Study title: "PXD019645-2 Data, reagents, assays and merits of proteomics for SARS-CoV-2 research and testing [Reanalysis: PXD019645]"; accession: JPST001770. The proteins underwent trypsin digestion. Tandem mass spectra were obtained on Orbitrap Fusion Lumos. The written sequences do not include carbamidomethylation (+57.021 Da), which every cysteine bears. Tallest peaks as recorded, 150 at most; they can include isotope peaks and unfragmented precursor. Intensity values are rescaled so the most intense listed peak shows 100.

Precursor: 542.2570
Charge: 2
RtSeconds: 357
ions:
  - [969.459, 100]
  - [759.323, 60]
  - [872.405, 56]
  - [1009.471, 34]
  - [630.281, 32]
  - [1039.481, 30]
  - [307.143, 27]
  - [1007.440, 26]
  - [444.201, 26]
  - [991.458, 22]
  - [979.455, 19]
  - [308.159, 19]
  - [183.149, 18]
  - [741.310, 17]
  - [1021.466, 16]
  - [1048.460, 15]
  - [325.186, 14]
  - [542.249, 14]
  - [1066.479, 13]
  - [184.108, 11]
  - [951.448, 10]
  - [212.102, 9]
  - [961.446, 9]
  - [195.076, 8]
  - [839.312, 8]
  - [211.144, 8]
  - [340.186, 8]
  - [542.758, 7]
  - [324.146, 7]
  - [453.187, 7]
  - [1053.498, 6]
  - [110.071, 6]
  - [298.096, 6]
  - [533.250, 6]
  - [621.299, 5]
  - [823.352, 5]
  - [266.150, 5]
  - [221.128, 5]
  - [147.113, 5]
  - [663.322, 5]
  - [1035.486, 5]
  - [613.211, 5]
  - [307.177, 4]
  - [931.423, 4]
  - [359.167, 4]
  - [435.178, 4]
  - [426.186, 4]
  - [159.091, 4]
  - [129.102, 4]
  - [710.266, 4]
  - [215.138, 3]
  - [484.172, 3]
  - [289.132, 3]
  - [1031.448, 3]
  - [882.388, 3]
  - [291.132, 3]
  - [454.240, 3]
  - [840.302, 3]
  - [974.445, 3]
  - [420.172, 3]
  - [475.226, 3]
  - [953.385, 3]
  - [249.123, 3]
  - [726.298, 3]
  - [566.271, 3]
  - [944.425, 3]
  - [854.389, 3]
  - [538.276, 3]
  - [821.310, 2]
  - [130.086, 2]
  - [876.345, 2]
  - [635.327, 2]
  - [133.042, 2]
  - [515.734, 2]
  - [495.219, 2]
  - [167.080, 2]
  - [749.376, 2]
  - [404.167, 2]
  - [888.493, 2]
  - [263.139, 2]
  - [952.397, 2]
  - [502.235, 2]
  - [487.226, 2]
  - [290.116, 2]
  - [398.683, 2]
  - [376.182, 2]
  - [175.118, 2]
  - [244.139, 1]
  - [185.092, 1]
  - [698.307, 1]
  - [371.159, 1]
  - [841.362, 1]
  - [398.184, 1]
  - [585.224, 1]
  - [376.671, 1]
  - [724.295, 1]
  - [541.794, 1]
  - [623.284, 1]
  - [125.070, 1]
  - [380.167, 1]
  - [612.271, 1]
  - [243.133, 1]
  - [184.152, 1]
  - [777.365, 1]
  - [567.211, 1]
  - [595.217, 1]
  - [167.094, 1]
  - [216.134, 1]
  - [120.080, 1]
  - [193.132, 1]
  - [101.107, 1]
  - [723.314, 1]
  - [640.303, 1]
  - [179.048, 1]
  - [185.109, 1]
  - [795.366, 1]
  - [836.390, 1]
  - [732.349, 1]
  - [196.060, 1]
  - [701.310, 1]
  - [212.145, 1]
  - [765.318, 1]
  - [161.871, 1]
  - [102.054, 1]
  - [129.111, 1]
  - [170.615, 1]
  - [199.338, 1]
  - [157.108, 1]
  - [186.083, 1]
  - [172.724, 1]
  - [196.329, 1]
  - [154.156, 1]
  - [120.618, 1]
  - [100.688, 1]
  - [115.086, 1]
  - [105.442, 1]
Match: NPLEWHCK
Est. probability: 99%
Other candidates: none found
Mods: only the fixed ones; Calculated monoisotopic mass: 1082.4967 Da; Backbone bonds with an ion: 7 of 7; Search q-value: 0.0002; Neutral mass: 1082.499 Da
Ion assignments: 101.11 -> immonium K | 102.05 -> immonium E | 110.07 -> immonium H | 129.10 -> y1-H2O | 130.09 -> y1-NH3 | 133.04 -> immonium C(cam) | 147.11 -> y1 | 159.09 -> immonium W | 183.15 -> internal PL-CO | 184.11 -> a2 | 184.15 -> internal PL-CO M+1 | 185.11 -> a2 M+1 | 195.08 -> b2-NH3 | 211.14 -> internal PL | 212.10 -> b2 | 212.15 -> internal PL M+1 | 215.14 -> internal LE-CO | 243.13 -> internal LE | 289.13 -> y2-H2O | 290.12 -> y2-NH3 | 298.10 -> internal HC | 307.14 -> y2 | 307.18 -> b3-H2O | 308.16 -> b3-NH3 | 324.15 -> internal WH | 325.19 -> b3 | 340.19 -> internal PLE | 371.16 -> y5-H2O²⁺ | 380.17 -> y5²⁺ | 435.18 -> internal EWH-H2O | 444.20 -> y3 | 453.19 -> internal EWH | 484.17 -> internal WHC | 533.25 -> p-H2O²⁺ | 566.27 -> internal LEWH | 612.27 -> y4-H2O | 623.28 -> b5-NH3 | 630.28 -> y4 | 640.30 -> b5 | 663.32 -> internal PLEWH | 741.31 -> y5-H2O | 749.38 -> a6 | 759.32 -> y5 | 777.37 -> b6 | 823.35 -> internal PLEWHC | 854.39 -> y6-H2O | 872.41 -> y6 | 951.45 -> y7-H2O | 969.46 -> y7